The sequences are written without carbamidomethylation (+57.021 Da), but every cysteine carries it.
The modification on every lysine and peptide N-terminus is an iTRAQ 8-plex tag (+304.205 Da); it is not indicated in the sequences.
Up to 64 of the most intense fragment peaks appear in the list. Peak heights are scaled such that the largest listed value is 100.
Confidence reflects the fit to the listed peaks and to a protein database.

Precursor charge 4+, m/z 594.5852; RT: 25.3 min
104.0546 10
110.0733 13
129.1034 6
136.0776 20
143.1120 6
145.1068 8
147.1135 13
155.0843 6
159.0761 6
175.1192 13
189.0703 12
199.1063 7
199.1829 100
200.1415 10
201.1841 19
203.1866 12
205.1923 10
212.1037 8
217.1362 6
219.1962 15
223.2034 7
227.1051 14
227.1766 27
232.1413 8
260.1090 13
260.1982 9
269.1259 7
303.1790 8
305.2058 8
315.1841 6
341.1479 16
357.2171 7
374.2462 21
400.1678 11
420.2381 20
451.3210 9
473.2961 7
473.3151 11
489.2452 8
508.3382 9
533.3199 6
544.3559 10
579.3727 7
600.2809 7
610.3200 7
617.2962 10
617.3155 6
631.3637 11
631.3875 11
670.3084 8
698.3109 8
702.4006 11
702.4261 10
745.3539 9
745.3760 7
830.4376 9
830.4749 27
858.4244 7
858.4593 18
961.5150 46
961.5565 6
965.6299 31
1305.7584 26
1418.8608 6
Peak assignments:
175.1192  y1 +R
303.1790  y2 +Q
489.2452  y4 +GE
617.2962  y5 +Q
745.3539  y6 +Q
858.4593  y7 +L
420.2381  b1 +D
533.3199  b2 +L
965.6299  b3 +K
1305.7584  b6 +PEN
1418.8608  b7 +I
600.2809  y5-NH3
Likeliest peptide: DLKPENIVLQQGEQR
Posterior probability: 99%
Modifications: only the fixed ones | Formula: C89[13C]14H175N29[15N]2O32 | Mass error: -13.2 ppm

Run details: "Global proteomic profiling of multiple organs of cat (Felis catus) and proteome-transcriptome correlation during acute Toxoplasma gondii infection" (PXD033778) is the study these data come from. Sampled organism(s): Felis catus. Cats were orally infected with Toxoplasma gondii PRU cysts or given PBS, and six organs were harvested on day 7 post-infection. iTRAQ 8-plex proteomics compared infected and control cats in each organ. The sample: time: 7 days post-infection. Protein cleavage by trypsin. Data acquired on TripleTOF 5600.